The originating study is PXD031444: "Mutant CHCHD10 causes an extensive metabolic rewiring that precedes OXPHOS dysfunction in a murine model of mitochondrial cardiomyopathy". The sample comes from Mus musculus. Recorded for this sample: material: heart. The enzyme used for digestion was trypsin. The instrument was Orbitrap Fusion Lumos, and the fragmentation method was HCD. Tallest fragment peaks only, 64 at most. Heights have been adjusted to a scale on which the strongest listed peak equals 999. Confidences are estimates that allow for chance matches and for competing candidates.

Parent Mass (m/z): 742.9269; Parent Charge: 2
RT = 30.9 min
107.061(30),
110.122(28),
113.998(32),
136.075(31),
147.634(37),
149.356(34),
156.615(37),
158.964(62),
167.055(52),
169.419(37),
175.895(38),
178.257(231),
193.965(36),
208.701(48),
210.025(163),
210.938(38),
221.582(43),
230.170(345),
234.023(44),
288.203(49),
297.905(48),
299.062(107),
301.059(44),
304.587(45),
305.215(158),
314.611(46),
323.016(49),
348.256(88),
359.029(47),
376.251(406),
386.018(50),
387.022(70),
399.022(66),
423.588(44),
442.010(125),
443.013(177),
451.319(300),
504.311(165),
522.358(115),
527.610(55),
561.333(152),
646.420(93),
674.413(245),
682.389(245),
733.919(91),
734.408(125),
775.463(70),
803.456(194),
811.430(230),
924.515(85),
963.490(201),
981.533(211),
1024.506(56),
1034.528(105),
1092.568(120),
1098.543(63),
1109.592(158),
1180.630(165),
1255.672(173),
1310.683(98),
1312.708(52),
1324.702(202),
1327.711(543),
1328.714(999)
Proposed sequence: [+304.2071]-AQGLEC[+57.0215]AK[+304.2071]
Estimated confidence: very strong
Modifications: a TMTpro tag on the N-terminus, carbamidomethylation on C6 and a TMTpro tag on K8
Calculated mass: 1483.8314 Da
Intensity explained: 43%
Bond coverage: 7 of 7
From protein: von Willebrand factor (Vwf, Q8CIZ8)
Protein's organism: Mus musculus
Neutral mass: 1483.839 Da
Annotated peaks:
107.061(30) = ?,
110.122(28) = ?,
113.998(32) = ?,
136.075(31) = ?,
147.634(37) = ?,
149.356(34) = ?,
156.615(37) = ?,
158.964(62) = ?,
167.055(52) = ?,
169.419(37) = ?,
175.895(38) = ?,
178.257(231) = ?,
193.965(36) = ?,
208.701(48) = ?,
210.025(163) = ?,
210.938(38) = ?,
221.582(43) = ?,
230.170(345) = ?,
234.023(44) = ?,
288.203(49) = ?,
297.905(48) = ?,
299.062(107) = ?,
301.059(44) = ?,
304.587(45) = ?,
305.215(158) = tag ion,
314.611(46) = ?,
323.016(49) = ?,
348.256(88) = a1,
359.029(47) = ?,
376.251(406) = b1,
386.018(50) = ?,
387.022(70) = ?,
399.022(66) = ?,
423.588(44) = ?,
442.010(125) = ?,
443.013(177) = ?,
451.319(300) = y1,
504.311(165) = b2,
522.358(115) = y2,
527.610(55) = ?,
561.333(152) = b3,
646.420(93) = a4,
674.413(245) = b4,
682.389(245) = y3,
733.919(91) = p-H2O++,
734.408(125) = p-NH3++,
775.463(70) = a5,
803.456(194) = b5,
811.430(230) = y4,
924.515(85) = y5,
963.490(201) = b6,
981.533(211) = y6,
1024.506(56) = ?,
1034.528(105) = b7,
1092.568(120) = y7-NH3,
1098.543(63) = ?,
1109.592(158) = y7,
1180.630(165) = ?,
1255.672(173) = ?,
1310.683(98) = ?,
1312.708(52) = ?,
1324.702(202) = ?,
1327.711(543) = ?,
1328.714(999) = ?